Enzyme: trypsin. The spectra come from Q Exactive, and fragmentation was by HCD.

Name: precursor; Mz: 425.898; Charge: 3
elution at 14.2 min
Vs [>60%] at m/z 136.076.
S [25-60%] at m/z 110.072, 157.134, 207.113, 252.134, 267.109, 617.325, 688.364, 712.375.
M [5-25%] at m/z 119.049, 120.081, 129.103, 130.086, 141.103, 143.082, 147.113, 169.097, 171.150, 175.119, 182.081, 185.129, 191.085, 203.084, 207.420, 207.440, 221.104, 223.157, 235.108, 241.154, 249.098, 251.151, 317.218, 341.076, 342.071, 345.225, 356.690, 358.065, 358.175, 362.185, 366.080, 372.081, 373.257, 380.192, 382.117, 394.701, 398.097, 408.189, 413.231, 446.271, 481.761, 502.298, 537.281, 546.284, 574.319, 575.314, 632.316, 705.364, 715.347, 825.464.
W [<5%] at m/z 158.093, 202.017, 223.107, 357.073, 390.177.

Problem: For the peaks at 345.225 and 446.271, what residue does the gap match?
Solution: Between the peaks lies a gap of 101.046, matching threonine (T), for which the residue mass is 101.048.

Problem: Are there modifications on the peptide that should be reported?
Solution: Modifications to report: none.

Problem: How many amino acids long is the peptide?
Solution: It has 11 residues.

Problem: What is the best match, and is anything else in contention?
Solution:
1. ALEHIHETGLR, firm

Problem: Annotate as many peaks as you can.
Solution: 175.12 y1 | 345.23 y3 | 446.27 y4 | 575.31 y5 | 712.38 y6 | 356.69 y6 2+ | 825.46 y7 | 413.23 y7 2+ | 481.76 y8 2+ | 546.28 y9 2+ | 185.13 b2 | 158.09 y1-NH3 | 537.28 y9-H2O 2+ | 157.13 a2 | 362.19 internal LEH-H2O | 380.19 internal LEH | 110.07 immonium H